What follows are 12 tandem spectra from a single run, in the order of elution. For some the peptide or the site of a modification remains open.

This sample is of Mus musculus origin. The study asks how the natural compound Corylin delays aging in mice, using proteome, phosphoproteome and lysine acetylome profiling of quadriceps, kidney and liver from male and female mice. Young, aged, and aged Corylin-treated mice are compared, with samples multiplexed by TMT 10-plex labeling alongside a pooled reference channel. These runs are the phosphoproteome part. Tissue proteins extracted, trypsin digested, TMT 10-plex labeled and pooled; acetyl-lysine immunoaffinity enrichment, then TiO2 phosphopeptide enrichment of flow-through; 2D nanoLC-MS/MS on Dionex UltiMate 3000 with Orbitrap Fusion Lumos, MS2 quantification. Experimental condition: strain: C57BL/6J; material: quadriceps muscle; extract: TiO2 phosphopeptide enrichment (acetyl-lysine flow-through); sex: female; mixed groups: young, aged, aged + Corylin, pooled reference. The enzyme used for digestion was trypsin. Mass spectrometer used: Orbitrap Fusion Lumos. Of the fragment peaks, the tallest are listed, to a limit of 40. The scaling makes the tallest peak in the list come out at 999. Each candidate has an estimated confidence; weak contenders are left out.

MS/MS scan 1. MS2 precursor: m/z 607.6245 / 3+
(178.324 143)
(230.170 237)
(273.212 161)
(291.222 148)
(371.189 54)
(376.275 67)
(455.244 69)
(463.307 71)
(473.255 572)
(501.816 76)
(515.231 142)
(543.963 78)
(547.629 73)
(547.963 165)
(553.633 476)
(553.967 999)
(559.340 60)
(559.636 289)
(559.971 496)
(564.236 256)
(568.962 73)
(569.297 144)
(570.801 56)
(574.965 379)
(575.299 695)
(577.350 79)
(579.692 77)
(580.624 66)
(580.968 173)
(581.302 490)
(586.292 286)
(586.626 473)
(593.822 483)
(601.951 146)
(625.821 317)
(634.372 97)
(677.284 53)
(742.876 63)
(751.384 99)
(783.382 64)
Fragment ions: 376.275: y1, 463.307: y2, 577.350: y3, 625.821: y9++, 559.340: y3-H2O, 593.822: y9-CH4SO++, 473.255: b3-H3PO4, 574.965: p-H3PO4+++, 586.292: p-CH4SO+++, 601.951: p-NH3+++, 230.170: whole tag, 575.299: p-H3PO4+++ 13C, 586.626: p-CH4SO+++ 13C
Proposed peptide: [TMT6plex]-SSS[Phospho]PGRDTM[Oxidation]NSK[TMT6plex]
Confidence in the match: 0.65
Alternative assignments: [TMT6plex]-SS[Phospho]SPGRDTM[Oxidation]NSK[TMT6plex] [0.15]; [TMT6plex]-S[Phospho]SSPGRDTM[Oxidation]NSK[TMT6plex] [0.10]
Precursor neutral mass: 1819.852 Da

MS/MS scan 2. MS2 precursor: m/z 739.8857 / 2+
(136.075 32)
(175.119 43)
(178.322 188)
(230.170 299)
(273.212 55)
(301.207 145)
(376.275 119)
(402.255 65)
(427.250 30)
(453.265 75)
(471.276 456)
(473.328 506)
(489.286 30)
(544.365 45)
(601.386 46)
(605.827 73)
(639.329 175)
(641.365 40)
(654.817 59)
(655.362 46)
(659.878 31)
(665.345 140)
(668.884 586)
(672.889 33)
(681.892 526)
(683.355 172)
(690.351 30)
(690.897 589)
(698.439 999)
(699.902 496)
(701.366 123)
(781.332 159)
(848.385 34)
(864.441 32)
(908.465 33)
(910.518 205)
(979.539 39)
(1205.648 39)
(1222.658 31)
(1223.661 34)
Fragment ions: 376.275: y1, 473.328: y2, 544.365: y3, 601.386: y4, 698.439: y5, 910.518: y7, 301.207: b1, 402.255: b2, 781.332: b5, 979.539: y8-H3PO4, 471.276: b3-H3PO4, 683.355: b5-H3PO4, 908.465: b8-H3PO4, 273.212: a1, 690.897: p-H3PO4++, 230.170: whole tag
Proposed peptide: [TMT6plex]-ATS[Phospho]PDPGAPK[TMT6plex]
Confidence in the match: 0.99
Alternative assignments: n/a
Mods: a TMT 6/10/11-plex tag on the N-terminus, phosphorylation on S3 and a TMT 6/10/11-plex tag on K10; Elemental formula: C56[13C]8H106N13[15N]2O22P; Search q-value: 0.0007; Precursor neutral mass: 1477.757 Da

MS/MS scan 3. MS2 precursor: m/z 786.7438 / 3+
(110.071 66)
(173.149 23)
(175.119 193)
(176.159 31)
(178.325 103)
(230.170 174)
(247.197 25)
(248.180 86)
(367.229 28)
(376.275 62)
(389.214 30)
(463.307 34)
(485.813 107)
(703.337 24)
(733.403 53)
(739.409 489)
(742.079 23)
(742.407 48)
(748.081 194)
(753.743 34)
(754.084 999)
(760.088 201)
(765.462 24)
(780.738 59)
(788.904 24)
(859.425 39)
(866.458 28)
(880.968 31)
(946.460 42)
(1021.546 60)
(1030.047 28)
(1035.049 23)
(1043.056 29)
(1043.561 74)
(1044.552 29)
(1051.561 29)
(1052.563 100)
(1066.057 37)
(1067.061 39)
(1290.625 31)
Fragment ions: 175.119: y1, 389.214: y3, 703.337: y6, 859.425: y8, 946.460: y9, 1290.625: y13, 1035.049: b16++, 1051.561: b5-NH3, 485.813: b5-H3PO4++, 1043.561: b17-H3PO4++, 754.084: p-H3PO4+++, 780.738: p-H2O+++, 230.170: whole tag
Proposed peptide: [TMT6plex]-RK[TMT6plex]GTS[Phospho]SGSLSGVGQEVDR
Confidence in the match: 0.75
Alternative assignments: [TMT6plex]-RK[TMT6plex]GT[Phospho]SSGSLSGVGQEVDR [0.15]
Precursor neutral mass: 2357.210 Da

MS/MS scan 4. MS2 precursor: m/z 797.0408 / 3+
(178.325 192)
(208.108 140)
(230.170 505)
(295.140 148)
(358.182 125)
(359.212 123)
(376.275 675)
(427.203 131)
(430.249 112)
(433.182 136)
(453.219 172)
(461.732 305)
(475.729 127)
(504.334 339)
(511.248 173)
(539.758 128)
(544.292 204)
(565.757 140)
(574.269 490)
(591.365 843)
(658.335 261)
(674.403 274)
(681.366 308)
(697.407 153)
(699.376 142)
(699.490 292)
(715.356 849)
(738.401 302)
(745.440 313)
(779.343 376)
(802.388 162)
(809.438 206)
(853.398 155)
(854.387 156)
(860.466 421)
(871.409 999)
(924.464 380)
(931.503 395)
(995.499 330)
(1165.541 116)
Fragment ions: 376.275: y1, 504.334: y2, 591.365: y3, 738.401: y4, 809.438: y5, 924.464: y6, 995.499: y7, 359.212: b1, 430.249: b2, 544.292: b3, 658.335: b4, 715.356: b5, 802.388: b6, 674.403: y4-CH4SO, 745.440: y5-CH4SO, 860.466: y6-CH4SO, 931.503: y7-CH4SO, 871.409: b7-H3PO4, 230.170: whole tag
Proposed peptide: [TMT6plex]-EANNGSS[Phospho]PAGSLADAM[Oxidation]SQK[TMT6plex]
Confidence in the match: 0.95
Alternative assignments: n/a
Mods: a TMT 6/10/11-plex tag on the N-terminus, phosphorylation on S7, oxidation on M16 and a TMT 6/10/11-plex tag on K19; Elemental formula: C88[13C]8H160N25[15N]2O39PS; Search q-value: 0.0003; Precursor neutral mass: 2388.101 Da

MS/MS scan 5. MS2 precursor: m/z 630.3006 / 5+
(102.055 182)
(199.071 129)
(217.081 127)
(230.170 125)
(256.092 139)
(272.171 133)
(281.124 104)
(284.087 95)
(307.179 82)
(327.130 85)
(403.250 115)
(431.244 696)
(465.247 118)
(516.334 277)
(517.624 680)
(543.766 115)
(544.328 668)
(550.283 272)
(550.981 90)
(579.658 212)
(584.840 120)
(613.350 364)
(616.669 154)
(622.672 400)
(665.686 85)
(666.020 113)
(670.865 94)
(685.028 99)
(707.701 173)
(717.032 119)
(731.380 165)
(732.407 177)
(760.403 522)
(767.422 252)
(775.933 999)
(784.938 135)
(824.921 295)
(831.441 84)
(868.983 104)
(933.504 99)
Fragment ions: 272.171: y2, 824.921: y12++, 550.283: y12+++, 431.244: b3, 544.328: b4, 760.403: b6, 831.441: b7, 584.840: y8-H3PO4++, 670.865: y10-H3PO4++, 775.933: y12-H3PO4++, 868.983: y14-H3PO4++, 933.504: y15-H3PO4++, 613.350: b5-H2O, 403.250: a3, 516.334: a4, 732.407: a6, 199.071: int SE-H2O, 217.081: int SE, 102.055: Imm-E, 230.170: whole tag
Proposed peptide: [TMT6plex]-GGSISEAS[Phospho]GEESVPLGDRGS[Phospho]QEK[TMT6plex]PR
Confidence in the match: 0.85
Alternative assignments: n/a
Mods: a TMT 6/10/11-plex tag on the N-terminus, phosphorylation on S8, phosphorylation on S20 and a TMT 6/10/11-plex tag on K23; Elemental formula: C118[13C]8H211N35[15N]2O52P2; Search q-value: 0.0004; Precursor neutral mass: 3146.467 Da

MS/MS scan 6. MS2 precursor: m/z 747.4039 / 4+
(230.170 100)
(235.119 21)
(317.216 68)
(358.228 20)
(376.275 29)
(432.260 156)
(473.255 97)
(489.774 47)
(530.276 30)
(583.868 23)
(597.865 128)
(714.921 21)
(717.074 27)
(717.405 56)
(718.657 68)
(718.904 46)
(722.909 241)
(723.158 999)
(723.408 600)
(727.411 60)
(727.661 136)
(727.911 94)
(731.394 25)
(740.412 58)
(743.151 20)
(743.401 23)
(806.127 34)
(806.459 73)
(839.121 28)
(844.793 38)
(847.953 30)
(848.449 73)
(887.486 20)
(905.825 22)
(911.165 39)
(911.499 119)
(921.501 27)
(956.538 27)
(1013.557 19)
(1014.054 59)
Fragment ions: 376.275: y1, 317.216: y3++, 432.260: y5++, 489.774: y6++, 358.228: b1, 473.255: b2, 530.276: b3, 740.412: b5, 597.865: b7++, 714.921: b9++, 847.953: y13-H3PO4++, 1013.557: b15-H3PO4++, 722.909: p-H3PO4++++, 743.151: p-NH3++++, 230.170: whole tag, 743.401: p-NH3++++ 13C
Proposed peptide: [TMT6plex]-QDGPLPK[TMT6plex]PHSVS[Phospho]LNDTETRK[TMT6plex]
Confidence in the match: 0.60
Alternative assignments: [TMT6plex]-QDGPLPK[TMT6plex]PHS[Phospho]VSLNDTETRK[TMT6plex] [0.35]
Precursor neutral mass: 2985.586 Da

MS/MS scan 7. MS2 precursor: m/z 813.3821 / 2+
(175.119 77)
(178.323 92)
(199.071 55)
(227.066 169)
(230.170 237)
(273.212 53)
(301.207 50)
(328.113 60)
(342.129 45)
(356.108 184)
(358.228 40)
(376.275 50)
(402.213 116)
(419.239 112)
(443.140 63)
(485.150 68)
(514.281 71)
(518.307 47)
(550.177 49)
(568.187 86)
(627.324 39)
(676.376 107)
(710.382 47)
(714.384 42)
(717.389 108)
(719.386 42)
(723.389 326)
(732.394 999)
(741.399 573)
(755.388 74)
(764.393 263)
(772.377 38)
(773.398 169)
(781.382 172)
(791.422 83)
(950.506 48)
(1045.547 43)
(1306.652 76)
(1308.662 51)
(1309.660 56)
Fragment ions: 175.119: y1, 419.239: y3, 518.307: y4, 301.207: b1, 358.228: b2, 402.213: y3-NH3, 950.506: y8-CH4SO, 514.281: b4-H3PO4, 273.212: a1, 764.393: p-H3PO4++, 781.382: p-CH4SO++, 230.170: whole tag
Proposed peptide: [TMT6plex]-AGSS[Phospho]FTM[Oxidation]TVPFR
Confidence in the match: 0.40
Alternative assignments: [TMT6plex]-AGS[Phospho]SFTM[Oxidation]TVPFR [0.40]; [TMT6plex]-AGSSFT[Phospho]M[Oxidation]TVPFR [0.10]; [TMT6plex]-AGSSFTM[Oxidation]T[Phospho]VPFR [0.05]
Precursor neutral mass: 1624.750 Da

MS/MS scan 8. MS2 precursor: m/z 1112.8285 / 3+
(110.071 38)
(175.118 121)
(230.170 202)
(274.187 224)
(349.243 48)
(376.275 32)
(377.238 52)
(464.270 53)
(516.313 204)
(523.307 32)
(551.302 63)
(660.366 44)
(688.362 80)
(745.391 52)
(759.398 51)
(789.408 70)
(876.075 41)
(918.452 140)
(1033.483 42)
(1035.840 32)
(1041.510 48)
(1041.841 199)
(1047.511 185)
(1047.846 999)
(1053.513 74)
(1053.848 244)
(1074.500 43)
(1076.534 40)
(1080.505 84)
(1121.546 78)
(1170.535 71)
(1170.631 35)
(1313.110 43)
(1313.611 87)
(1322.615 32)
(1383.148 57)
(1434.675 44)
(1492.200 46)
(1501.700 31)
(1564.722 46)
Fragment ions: 175.118: y1, 274.187: y2, 516.313: y4, 789.408: y7, 918.452: y8, 1033.483: y9, 1170.535: y10, 377.238: b1, 464.270: b2, 551.302: b3, 688.362: b4, 759.398: b5, 1564.722: y14-H3PO4, 1076.534: b8-H3PO4, 745.391: b12-H3PO4++, 349.243: a1, 523.307: a3, 660.366: a4, 110.071: Imm-H, 230.170: whole tag
Proposed peptide: [TMT6plex]-FSSHATFS[Phospho]LSGRSPS[Phospho]VEHDEASDLEVR
Confidence in the match: 0.20
Alternative assignments: [TMT6plex]-FSSHAT[Phospho]FSLSGRSPS[Phospho]VEHDEASDLEVR [0.15]; [TMT6plex]-FSSHATFSLS[Phospho]GRSPS[Phospho]VEHDEASDLEVR [0.15]; [TMT6plex]-FSSHATFS[Phospho]LSGRS[Phospho]PSVEHDEASDLEVR [0.15]
Precursor neutral mass: 3335.464 Da

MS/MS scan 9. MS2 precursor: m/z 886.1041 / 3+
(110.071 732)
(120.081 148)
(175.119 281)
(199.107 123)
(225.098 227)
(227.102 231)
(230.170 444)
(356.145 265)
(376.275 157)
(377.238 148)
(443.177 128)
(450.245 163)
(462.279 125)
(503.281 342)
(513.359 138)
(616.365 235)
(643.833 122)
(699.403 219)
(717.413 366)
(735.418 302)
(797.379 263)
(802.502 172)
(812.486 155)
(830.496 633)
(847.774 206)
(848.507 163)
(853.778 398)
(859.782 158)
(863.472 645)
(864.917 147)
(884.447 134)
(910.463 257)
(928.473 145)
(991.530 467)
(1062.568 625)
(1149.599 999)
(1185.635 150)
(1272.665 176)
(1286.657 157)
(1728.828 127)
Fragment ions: 175.119: y1, 450.245: y3, 735.418: y6, 863.472: y8, 991.530: y9, 1062.568: y10, 1149.599: y11, 1286.657: y12, 643.833: y12++, 1728.828: y16, 864.917: y16++, 377.238: b1, 928.473: b6, 503.281: b3-H3PO4, 616.365: b4-H3PO4, 717.413: b5-H3PO4, 797.379: b5-H2O, 830.496: b6-H3PO4, 910.463: b6-H2O, 1185.635: b9-H3PO4, 1272.665: b10-H3PO4, 199.107: int PE-CO, 225.098: int SH, 227.102: int PE, 356.145: int PEE, 443.177: int PEES, 110.071: Imm-H, 120.081: Imm-F, 230.170: whole tag
Proposed peptide: [TMT6plex]-FGS[Phospho]LTLPEESHSAQGASVVFQR
Confidence in the match: 0.99
Alternative assignments: n/a
Mods: a TMT 6/10/11-plex tag on the N-terminus and phosphorylation on S3; Elemental formula: C111[13C]4H180N30[15N]O39P; Precursor neutral mass: 2655.290 Da

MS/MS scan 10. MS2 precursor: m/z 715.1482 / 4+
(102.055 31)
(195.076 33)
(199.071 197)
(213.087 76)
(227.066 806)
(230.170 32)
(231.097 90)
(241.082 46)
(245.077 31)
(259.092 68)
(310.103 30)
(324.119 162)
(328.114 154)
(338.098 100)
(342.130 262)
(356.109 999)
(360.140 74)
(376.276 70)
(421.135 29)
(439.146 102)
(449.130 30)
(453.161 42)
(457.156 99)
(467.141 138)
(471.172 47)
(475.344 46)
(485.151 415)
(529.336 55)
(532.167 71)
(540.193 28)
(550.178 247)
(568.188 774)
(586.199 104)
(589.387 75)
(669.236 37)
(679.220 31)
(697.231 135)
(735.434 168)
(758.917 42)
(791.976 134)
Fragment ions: 376.276: y1, 475.344: y2, 589.387: y3, 529.336: b5++, 735.434: b9++, 791.976: b10++, 102.055: Imm-E, 230.170: whole tag
Proposed peptide: [TMT6plex]-DIEIK[TMT6plex]PSVELPFNT[Phospho]FNVK[TMT6plex]
Confidence in the match: 0.90
Alternative assignments: n/a
Mods: a TMT 6/10/11-plex tag on the N-terminus, a TMT 6/10/11-plex tag on K5, phosphorylation on T14 and a TMT 6/10/11-plex tag on K18; Elemental formula: C121[13C]12H213N25[15N]3O38P; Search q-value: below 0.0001; Precursor neutral mass: 2856.564 Da

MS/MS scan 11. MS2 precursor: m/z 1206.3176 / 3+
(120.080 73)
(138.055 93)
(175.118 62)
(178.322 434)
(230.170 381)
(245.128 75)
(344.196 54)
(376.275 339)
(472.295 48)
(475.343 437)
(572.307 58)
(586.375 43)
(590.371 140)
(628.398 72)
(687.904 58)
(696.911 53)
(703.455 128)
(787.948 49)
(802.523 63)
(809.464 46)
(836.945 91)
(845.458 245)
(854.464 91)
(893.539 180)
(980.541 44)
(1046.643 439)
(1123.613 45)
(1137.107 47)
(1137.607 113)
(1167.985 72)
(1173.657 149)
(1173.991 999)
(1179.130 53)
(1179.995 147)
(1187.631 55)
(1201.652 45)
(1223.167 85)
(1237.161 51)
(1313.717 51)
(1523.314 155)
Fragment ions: 376.275: y1, 475.343: y2, 590.371: y3, 703.455: y4, 802.523: y5, 1046.643: y7, 1313.717: y22++, 472.295: b2, 628.398: b3, 1201.652: b8, 893.539: b6-H3PO4, 687.904: b10-H3PO4++, 787.948: b12-H3PO4++, 845.458: b13-H3PO4++, 1137.107: b19-H3PO4++, 1187.631: b20-H3PO4++, 1237.161: b21-H3PO4++, 1173.657: p-H3PO4+++, 245.128: int PF, 344.196: int VPF, 572.307: int PFVLD, 120.080: Imm-F, 230.170: whole tag, 1137.607: b19-H3PO4++ 13C
Proposed peptide: [TMT6plex]-IERPVS[Phospho]PLRDAEDVLGNAETVPFVLDVK[TMT6plex]
Confidence in the match: 0.99
Alternative assignments: n/a
Mods: a TMT 6/10/11-plex tag on the N-terminus, phosphorylation on S6 and a TMT 6/10/11-plex tag on K28; Elemental formula: C153[13C]8H265N38[15N]2O51P; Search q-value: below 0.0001; Precursor neutral mass: 3615.931 Da

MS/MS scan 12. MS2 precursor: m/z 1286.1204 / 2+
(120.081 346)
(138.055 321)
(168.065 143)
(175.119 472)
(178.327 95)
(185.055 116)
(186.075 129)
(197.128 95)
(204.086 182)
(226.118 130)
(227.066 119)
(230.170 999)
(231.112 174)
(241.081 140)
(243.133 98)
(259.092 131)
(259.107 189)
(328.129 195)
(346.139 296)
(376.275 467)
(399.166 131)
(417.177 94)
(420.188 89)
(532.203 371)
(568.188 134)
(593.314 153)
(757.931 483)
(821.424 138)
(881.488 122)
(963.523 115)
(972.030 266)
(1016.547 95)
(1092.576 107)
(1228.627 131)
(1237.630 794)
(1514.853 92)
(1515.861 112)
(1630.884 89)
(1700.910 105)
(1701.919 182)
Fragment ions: 175.119: y1, 881.488: y7, 1514.853: y10, 757.931: y10++, 1700.910: y12, 420.188: y3-NH3, 259.107: b2-H3PO4, 346.139: b3-H3PO4, 417.177: b4-H3PO4, 532.203: b5-H3PO4, 120.081: Imm-F, 230.170: whole tag, 1515.861: y10 13C, 1701.919: y12 13C
Proposed peptide: [Acetyl]-S[Phospho]FSADQIADFK[TMT6plex]EAFLLFDR
Confidence in the match: 0.80
Alternative assignments: [Acetyl]-SFS[Phospho]ADQIADFK[TMT6plex]EAFLLFDR [0.15]
Precursor neutral mass: 2570.226 Da